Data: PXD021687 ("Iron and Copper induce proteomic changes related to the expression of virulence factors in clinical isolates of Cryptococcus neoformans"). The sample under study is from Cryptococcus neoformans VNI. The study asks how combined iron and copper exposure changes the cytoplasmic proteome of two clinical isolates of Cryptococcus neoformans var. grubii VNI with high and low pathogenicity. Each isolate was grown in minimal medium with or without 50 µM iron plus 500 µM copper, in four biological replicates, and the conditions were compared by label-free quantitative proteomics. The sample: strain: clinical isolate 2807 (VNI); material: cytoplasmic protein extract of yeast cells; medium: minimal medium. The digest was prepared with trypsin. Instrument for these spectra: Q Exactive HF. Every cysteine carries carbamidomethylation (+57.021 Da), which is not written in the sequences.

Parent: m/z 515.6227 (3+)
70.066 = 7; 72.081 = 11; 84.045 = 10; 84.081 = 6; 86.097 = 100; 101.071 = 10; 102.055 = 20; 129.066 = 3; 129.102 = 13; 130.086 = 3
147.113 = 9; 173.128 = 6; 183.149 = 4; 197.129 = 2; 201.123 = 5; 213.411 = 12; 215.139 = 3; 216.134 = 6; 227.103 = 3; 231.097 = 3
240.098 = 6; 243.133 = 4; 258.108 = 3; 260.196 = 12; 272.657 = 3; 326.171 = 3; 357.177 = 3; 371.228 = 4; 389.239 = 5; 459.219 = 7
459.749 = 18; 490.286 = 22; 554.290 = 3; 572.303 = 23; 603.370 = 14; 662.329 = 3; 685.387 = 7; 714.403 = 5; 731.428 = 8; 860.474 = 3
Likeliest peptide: SKQDLLEQLTELK (high, 99%)
Modifications: none | Molecular formula: C67H117N17O24 | Theoretical neutral mass: 1543.8457 Da | Error: +0.3 ppm | Share of listed intensity explained: 80% | Bonds covered: 10 of 12 | Species: Cryptococcus neoformans | Measured neutral mass: 1543.846 Da | Stretches of unproven order: S1-K2, Q3-D4
Fragment assignments:
m/z 86.097: imm(L/I)
m/z 572.303: b5
m/z 490.286: y4
m/z 102.055: imm(E)
m/z 603.370: y5
m/z 129.102: y1-H2O
m/z 260.196: y2
m/z 84.045: imm(E-H2O)
m/z 101.071: imm(Q)
m/z 147.113: y1
m/z 731.428: y6
m/z 685.387: b6
m/z 459.219: b4
m/z 216.134: b2
m/z 84.081: imm(K-NH3)
m/z 240.098: EQ-H2O internal
m/z 389.239: y3
m/z 714.403: y6-NH3
m/z 243.133: LE internal
m/z 371.228: y3-H2O
m/z 860.474: y7
m/z 554.290: b5-H2O
m/z 357.177: QDL internal
m/z 130.086: y1-NH3
m/z 258.108: EQ internal
m/z 231.097: TE internal
m/z 215.139: LT internal
m/z 197.129: LT-H2O internal